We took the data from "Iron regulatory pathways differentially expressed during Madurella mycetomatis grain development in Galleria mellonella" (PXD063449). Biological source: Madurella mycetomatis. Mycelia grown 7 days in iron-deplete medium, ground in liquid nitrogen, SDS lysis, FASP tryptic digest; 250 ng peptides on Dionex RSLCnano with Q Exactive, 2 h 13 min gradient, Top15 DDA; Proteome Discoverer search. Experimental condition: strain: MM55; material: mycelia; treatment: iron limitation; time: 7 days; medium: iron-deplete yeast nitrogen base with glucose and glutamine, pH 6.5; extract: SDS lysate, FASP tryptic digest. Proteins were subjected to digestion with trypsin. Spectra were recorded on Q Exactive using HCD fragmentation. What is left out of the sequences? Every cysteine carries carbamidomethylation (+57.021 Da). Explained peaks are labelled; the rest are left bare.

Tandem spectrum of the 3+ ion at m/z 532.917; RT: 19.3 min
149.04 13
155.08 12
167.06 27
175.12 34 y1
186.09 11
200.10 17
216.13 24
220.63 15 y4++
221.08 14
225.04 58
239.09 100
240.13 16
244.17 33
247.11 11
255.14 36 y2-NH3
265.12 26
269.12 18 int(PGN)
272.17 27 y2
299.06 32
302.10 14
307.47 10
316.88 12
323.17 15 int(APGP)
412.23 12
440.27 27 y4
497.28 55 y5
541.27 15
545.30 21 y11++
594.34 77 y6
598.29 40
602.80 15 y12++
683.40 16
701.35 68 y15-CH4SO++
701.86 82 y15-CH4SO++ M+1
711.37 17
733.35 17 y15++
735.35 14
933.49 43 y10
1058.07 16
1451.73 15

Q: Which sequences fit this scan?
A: MGGM(ox)DRPGNAPGPAPR
P(correct): 95%
Runners-up: -

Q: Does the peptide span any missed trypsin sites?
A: None.

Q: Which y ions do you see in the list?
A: y1, y2, y4, y5, y6, y10, y11, y12 and y15.